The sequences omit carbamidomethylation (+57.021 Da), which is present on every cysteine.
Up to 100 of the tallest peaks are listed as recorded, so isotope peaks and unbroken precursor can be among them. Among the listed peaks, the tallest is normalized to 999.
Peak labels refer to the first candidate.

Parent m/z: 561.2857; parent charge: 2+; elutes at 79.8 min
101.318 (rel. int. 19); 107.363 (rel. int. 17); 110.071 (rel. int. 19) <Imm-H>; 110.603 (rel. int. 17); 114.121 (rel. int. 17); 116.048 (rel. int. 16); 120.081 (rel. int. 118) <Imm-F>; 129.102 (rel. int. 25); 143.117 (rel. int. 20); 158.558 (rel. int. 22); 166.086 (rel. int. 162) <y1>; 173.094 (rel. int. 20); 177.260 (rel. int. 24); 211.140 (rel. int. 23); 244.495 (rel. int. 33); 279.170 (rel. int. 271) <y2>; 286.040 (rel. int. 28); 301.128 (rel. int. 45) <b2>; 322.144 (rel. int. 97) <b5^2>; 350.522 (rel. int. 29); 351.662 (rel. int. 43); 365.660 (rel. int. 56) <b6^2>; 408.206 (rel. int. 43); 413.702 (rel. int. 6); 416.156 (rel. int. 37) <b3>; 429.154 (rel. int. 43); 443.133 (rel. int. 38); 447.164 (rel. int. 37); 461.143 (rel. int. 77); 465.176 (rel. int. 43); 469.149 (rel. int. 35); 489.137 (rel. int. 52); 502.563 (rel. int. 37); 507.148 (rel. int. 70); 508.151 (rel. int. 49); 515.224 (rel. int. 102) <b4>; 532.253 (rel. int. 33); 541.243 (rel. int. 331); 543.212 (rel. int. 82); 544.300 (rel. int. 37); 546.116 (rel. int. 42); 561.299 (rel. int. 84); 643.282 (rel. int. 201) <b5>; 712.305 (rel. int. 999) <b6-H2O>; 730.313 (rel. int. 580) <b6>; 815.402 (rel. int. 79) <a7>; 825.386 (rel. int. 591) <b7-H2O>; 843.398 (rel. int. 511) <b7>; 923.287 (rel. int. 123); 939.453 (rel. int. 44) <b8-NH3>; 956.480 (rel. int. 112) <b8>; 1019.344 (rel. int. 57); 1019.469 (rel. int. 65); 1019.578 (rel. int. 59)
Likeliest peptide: HYDVQSLLF, probability 75%; alternatively HYDVQSILF, probability 20%
Neutral mass: 1120.557 Da

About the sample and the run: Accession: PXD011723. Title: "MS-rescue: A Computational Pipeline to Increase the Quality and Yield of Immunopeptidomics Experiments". The sample under study is from Homo sapiens. Conditions of this sample: strain: Jurkat; material: cells; health: T-cell acute lymphoblastic leukemia; treatment: lysis with Triton X-100; dose: 0.113% (w/v); detergent concentration: high relative to critical micelle concentration; extract: HLA class I immunoprecipitation (W6/32); fraction: pooled odd fractions. Digestion enzyme: none used. Analysis was carried out on Orbitrap Fusion Lumos.